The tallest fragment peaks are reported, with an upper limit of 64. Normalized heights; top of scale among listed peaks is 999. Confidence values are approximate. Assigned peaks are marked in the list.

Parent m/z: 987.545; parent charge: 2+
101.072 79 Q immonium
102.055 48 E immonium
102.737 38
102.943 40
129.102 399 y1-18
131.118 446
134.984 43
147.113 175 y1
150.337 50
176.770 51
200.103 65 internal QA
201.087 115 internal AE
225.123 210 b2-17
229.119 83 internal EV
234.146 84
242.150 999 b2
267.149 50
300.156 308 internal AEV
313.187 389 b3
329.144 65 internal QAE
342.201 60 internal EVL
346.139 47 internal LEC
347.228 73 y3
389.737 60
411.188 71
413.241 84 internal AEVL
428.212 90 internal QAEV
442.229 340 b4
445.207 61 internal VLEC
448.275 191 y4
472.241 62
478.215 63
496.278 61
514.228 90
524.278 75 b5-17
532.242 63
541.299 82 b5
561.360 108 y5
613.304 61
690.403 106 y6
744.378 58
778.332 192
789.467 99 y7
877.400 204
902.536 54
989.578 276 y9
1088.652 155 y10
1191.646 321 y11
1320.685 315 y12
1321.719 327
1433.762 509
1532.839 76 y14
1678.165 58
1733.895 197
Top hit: LQAEVLECVSLVELTSLK (confidence 99%)
Mods: none
Explained intensity: 65%
Protein match: Adenine phosphoribosyltransferase (APRT, P07741)
Species: Homo sapiens
Order not fixed by the main ion series: L1-Q2, S10-L11, S16-L17

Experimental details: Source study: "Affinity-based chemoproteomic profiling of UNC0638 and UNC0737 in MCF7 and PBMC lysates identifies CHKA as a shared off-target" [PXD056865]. This one is from Homo sapiens. Sample conditions: strain: MCF7; material: whole cell lysate; extract: affinity pull-down on immobilised UNC0965 (biotinylated UNC0638). Protease for the digest: trypsin. What were the spectra measured on? Q Exactive. Processing: isotope clusters collapsed and converted to charge 1; other peaks left as measured.